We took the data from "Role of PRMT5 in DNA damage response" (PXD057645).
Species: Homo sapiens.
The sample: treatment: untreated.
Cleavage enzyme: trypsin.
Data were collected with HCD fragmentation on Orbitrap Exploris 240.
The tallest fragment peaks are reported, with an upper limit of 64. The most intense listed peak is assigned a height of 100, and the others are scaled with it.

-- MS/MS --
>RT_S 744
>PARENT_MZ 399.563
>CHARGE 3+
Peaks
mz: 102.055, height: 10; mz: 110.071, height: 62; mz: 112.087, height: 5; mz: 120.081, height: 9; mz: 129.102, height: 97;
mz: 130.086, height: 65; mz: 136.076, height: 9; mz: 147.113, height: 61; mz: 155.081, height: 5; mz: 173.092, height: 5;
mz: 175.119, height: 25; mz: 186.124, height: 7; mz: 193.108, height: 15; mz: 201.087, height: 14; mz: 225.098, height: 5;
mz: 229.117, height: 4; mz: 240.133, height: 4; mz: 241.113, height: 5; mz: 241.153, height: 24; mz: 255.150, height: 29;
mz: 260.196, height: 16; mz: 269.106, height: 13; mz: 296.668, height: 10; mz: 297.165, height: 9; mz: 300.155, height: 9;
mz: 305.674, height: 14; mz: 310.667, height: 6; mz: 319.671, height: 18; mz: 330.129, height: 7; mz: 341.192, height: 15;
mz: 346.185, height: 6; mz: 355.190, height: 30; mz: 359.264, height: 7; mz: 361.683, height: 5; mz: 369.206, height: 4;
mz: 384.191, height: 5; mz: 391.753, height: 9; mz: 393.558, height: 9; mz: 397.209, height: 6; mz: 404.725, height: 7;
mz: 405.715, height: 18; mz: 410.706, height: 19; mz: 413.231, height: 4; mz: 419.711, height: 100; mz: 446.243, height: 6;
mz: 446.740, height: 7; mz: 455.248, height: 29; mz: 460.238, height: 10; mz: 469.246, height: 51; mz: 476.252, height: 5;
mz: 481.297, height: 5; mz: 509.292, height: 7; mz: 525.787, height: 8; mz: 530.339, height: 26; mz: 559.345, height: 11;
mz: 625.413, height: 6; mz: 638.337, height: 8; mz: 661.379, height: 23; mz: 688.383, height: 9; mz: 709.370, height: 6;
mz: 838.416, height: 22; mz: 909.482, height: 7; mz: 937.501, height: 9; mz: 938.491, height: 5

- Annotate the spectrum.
  - 419.711: b7++
- 129.102: y1-H2O
- 130.086: y1-NH3
- 110.071: immonium H
- 147.113: y1
- 469.246: b8++
- 355.190: b6++
- 255.150: b4++
- 838.416: b7
- 410.706: b7-H2O++
- 319.671: b5++
- 260.196: y2
- 201.087: EA internal
- 559.345: y5
- 460.238: b8-H2O++
- 102.055: immonium E
- 300.155: AEV internal
- 688.383: y6
- 393.558: p-H2O+++
- 638.337: b5
- 525.787: b9++
- 509.292: b4
- 330.129: EAE internal
- 359.264: y3
- 310.667: b5-H2O++
- 346.185: b6-H2O++
- 709.370: b6
- 481.297: a4
- 225.098: SH internal
- 112.087: immonium R-NH3
- 173.092: EA-CO internal
- 229.117: EV internal
- 413.231: y7++

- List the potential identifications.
  RKSHEAEVLK
Confidence in the match: 0.99

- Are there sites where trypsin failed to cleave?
  2 found, after R1 and K2.

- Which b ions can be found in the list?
  b4, b5, b6, b7, b8 and b9.

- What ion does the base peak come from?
  m/z 419.711 is due to b7++, that is, the first 7 residues (RKSHEAE), charge 2+.